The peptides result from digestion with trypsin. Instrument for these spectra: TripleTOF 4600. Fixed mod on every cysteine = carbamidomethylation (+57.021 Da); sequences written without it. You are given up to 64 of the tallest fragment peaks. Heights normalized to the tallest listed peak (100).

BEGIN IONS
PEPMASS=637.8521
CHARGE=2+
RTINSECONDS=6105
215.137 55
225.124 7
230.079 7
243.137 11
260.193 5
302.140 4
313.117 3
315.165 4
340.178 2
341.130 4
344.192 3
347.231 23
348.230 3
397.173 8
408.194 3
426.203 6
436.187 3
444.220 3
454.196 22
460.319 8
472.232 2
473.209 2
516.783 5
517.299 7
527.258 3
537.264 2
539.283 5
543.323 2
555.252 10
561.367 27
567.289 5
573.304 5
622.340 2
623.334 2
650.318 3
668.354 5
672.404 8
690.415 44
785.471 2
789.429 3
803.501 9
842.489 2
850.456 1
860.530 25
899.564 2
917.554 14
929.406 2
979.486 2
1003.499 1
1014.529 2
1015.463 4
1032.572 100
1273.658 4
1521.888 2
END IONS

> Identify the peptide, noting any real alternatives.
EIDGGLETISLK (near certain, 99%)

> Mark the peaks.
215.137	a2
225.124	b2-18
230.079	int. DGG
243.137	b2
260.193	y2
347.231	y3
397.173	b4-18
454.196	b5-18
460.319	y4
516.783	y10(2+)
561.367	y5
567.289	b6-18
672.404	y6-18
690.415	y6
785.471	y7-18
803.501	y7
842.489	y8-18
860.530	y8
917.554	y9
1014.529	y10-18
1032.572	y10

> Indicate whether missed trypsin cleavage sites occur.
No.